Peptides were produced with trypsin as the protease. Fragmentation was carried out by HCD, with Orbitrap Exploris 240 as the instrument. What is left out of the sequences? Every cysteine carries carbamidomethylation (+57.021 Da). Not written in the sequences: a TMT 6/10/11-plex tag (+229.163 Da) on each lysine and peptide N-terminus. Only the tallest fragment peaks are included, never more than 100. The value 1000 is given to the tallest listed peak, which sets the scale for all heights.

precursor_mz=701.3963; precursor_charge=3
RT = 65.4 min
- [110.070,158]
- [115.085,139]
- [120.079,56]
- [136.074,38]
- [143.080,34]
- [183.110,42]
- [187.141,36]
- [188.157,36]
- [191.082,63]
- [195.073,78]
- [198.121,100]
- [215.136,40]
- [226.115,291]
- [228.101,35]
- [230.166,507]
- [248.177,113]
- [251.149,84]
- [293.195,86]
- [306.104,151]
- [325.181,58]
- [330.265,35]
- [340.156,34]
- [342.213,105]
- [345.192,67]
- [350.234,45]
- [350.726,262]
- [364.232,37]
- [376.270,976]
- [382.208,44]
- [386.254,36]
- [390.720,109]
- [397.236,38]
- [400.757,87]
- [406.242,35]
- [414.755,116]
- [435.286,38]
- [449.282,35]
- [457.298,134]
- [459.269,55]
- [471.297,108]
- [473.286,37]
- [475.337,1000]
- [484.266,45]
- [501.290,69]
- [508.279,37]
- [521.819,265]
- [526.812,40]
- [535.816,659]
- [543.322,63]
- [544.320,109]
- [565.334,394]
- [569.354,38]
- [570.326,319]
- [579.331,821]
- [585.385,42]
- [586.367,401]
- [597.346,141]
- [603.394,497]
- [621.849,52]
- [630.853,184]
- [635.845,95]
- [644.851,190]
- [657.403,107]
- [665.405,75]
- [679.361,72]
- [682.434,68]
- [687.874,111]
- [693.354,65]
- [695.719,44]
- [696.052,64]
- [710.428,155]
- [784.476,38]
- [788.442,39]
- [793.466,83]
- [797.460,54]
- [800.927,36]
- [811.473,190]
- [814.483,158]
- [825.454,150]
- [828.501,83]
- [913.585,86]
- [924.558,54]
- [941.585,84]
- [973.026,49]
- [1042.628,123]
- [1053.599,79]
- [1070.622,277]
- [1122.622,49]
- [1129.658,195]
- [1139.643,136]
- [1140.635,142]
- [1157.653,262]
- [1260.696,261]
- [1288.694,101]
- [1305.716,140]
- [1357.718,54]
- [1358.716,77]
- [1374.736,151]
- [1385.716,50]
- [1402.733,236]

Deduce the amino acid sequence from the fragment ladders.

The precursor m/z of 701.3963 at charge 3+ translates to a neutral mass of 2101.167 Da.

In the y series, reading runs from the C-terminus and begins at water plus a proton (19.018):
y1 376.270: +357.252 = K(+229.16)
y2 475.337: +99.067 = V
y3 603.394: +128.057 = Q
y5 814.483: +211.089 = possibly N + P (order not shown)
Whole peptide (MH+) minus the last y ion: 1287.69 = residues left unassigned

For the b series, read from the N-terminus and start from a proton (1.007):
b1 345.192: +344.185 = D with the terminal +229.16
b2 501.290: +156.098 = R
b 828.501: +327.211 = residues left unassigned
b 941.585: +113.084 = L/I
b 1070.622: +129.037 = E
b 1157.653: +87.031 = S
b 1288.694: +131.041 = M
b 1402.733: +114.039 = N

b 1402.733 plus y 603.394 differs from the neutral mass plus two protons by 97.05 = P

These steps get as far as DR{327.211}LESMNPQVK, leaving the gaps open. Any L could be I.

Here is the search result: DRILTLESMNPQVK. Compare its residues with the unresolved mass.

327.211: ILT, 327.216 by calculation
Whole peptide: calculated 2101.197 Da, measured 2101.167.

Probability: 99%
Fragment annotation:
187.141 → LT-CO internal
198.121 → PQ-CO internal
215.136 → LT internal
226.115 → PQ internal
230.166 → intact tag
251.149 → b2++
325.181 → PQV internal
340.156 → NPQ internal
342.213 → y4-NH3++
345.192 → b1+
350.726 → y4++
364.232 → b4++
376.270 → y1+
406.242 → b5-NH3++
414.755 → b5++
471.297 → b6++
475.337 → y2+
484.266 → b2-NH3+
501.290 → b2+
526.812 → b7-H2O++
535.816 → b7++
570.326 → b8-H2O++
579.331 → b8++
585.385 → y3-H2O+
586.367 → y3-NH3+
597.346 → b3-NH3+
603.394 → y3+
635.845 → b9-H2O++
644.851 → b9++
679.361 → y10-H2O++
682.434 → y4-H2O+
693.354 → b10-NH3++
695.719 → precursor-NH3+++
696.052 → precursor-NH3+++ isotope
710.428 → b4-NH3+
797.460 → y5-NH3+
811.473 → b5-NH3+
814.483 → y5+
828.501 → b5+
913.585 → a6+
924.558 → b6-NH3+
941.585 → b6+
1042.628 → a7+
1053.599 → b7-NH3+
1070.622 → b7+
1129.658 → a8+
1139.643 → b8-H2O+
1140.635 → b8-NH3+
1157.653 → b8+
1260.696 → a9+
1288.694 → b9+
1357.718 → y10-H2O+
1358.716 → y10-H2O+ isotope
1374.736 → a10+
1385.716 → b10-NH3+
1402.733 → b10+